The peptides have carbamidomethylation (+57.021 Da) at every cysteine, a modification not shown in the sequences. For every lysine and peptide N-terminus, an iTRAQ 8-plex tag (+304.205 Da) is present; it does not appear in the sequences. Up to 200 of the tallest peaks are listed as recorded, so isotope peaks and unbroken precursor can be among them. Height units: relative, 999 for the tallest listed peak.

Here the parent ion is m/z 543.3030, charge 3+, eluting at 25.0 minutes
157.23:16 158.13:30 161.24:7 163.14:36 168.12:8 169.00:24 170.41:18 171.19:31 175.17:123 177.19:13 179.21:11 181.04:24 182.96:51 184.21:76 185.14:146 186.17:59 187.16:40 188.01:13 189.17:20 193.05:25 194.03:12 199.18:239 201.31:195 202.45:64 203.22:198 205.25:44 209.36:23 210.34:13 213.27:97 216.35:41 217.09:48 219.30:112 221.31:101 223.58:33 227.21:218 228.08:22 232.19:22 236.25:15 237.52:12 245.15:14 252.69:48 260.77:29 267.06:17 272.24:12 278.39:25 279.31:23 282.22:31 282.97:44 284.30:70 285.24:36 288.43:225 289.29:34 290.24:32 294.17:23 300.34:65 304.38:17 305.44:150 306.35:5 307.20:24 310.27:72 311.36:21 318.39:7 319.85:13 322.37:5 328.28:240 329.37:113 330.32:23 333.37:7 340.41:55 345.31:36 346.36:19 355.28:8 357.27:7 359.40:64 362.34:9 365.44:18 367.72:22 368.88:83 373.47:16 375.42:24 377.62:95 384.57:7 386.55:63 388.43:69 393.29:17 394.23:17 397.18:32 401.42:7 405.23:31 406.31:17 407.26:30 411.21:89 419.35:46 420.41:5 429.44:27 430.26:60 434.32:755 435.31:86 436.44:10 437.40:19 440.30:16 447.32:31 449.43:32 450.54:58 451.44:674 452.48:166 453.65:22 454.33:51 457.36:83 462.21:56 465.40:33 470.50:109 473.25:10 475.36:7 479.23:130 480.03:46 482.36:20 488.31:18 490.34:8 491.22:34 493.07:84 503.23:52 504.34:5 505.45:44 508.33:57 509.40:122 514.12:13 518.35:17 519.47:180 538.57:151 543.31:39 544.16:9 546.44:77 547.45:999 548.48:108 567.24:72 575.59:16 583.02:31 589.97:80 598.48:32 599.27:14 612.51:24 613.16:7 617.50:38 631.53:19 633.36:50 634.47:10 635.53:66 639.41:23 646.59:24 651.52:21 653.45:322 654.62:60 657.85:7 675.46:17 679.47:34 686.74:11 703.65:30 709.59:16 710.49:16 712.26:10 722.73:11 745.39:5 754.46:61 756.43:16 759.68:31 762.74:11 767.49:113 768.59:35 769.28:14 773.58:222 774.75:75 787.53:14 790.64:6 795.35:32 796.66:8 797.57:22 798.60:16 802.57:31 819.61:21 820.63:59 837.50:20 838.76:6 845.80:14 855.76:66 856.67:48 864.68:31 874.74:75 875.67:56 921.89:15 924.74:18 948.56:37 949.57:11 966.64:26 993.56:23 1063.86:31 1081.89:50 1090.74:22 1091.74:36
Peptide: EIPETTDSK
Reliability: 99%
PTMs: only the fixed ones; Chemical formula: C56[13C]14H118N16[15N]2O25; Calculated mass: 1626.8926 Da; Precursor mass error: -3.3 ppm; Backbone bonds with an ion: 8 of 8; From protein: 17S U2 SnRNP complex component HTATSF1 (Htatsf1, A6KSQ2); Protein positions: 104-112; Measured neutral mass: 1626.887 Da; Order not fixed by the main ion series: none
Fragment assignments: {"451.44": "y1", "538.57": "y2", "653.45": "y3", "754.46": "y4", "493.07": "y6^2", "434.32": "b1", "547.45": "b2", "773.58": "b4", "1090.74": "b7", "368.88": "y4-H2O^2", "519.47": "a2", "435.31": "b1 iso1", "452.48": "y1 iso1", "548.48": "b2 iso1", "654.62": "y3 iso1", "774.75": "b4 iso1"}

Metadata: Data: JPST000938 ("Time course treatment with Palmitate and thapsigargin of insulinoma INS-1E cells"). This sample is of Rattus rattus origin. Recorded for this sample: material: INS-1E insulinoma cells; strain: INS-1E. Cleavage enzyme: trypsin. The mass spectrometer used was LTQ Orbitrap Velos, with CID as the fragmentation method. Fragment tolerance: 0.5 m/z.